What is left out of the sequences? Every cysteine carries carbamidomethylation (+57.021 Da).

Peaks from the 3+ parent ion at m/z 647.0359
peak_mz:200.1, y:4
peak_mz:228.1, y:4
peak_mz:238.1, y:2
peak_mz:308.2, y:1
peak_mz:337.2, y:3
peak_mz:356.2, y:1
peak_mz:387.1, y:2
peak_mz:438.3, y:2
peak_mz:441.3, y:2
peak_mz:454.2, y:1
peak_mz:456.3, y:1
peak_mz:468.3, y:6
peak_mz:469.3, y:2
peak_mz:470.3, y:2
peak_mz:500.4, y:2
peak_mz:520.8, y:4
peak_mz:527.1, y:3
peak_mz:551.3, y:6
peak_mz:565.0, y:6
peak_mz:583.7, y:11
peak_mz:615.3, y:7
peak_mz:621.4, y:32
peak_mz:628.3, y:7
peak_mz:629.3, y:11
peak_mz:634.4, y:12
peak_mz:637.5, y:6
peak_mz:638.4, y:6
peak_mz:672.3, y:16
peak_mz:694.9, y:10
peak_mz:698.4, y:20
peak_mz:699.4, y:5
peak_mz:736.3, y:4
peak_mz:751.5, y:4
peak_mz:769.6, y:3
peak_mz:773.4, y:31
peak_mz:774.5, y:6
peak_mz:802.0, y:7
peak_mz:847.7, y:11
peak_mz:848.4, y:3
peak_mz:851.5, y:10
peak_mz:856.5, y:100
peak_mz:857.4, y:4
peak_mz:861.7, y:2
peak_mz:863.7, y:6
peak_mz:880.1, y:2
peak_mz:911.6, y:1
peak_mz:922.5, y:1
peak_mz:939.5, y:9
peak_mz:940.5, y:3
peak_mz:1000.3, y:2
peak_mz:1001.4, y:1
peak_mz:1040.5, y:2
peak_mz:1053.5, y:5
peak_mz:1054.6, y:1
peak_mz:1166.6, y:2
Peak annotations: a2 200.1 | b2 228.1 | y2 238.1 | y3 337.2 | y7^2 387.1 | y4 468.3 | y4 13C 469.3 | b8^2 470.3 | b5 551.3 | y10^2 565.0 | b10^2 583.7 | y5 615.3 | y11^2 621.4 | b11^2 634.4 | y6 672.3 | y12^2 694.9 | b6 698.4 | b6 13C 699.4 | b13^2 736.3 | y13^2 751.5 | y7 773.4 | y7 13C 774.5 | b14^2 802.0 | y15-18^2 847.7 | b15^2 851.5 | y15^2 856.5 | b16^2 880.1 | b8 939.5 | b8 13C 940.5 | b9 1053.5 | b9 13C 1054.6 | b10 1166.6
Suggested sequence: NIPLLFLQNITGFMVGR[Label:13C(6)]
Probability: 0.99
Alternative assignments: none close
Modifications: a heavy SILAC label on R17; Theoretical neutral mass: 1938.0857 Da; Error: +0.1 ppm; Intensity explained: 82%; Bond coverage: 14 of 16; Source protein: Methylcrotonoyl-CoA carboxylase beta chain, mitochondrial (MCCC2, Q9HCC0); Protein's organism: Homo sapiens; Neutral mass: 1938.086 Da; Residues whose order the peaks leave open: N1-I2, P3-L4

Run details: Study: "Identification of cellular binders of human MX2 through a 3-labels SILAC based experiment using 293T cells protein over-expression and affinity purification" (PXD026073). The analysed material came from Homo sapiens. Sample details: strain: 293T; material: cell lysate; extract: streptavidin affinity purification. enzyme=trypsin. Instrument for these spectra: LTQ Orbitrap Velos. Fragment masses are of low resolution, good to about 0.5 m/z.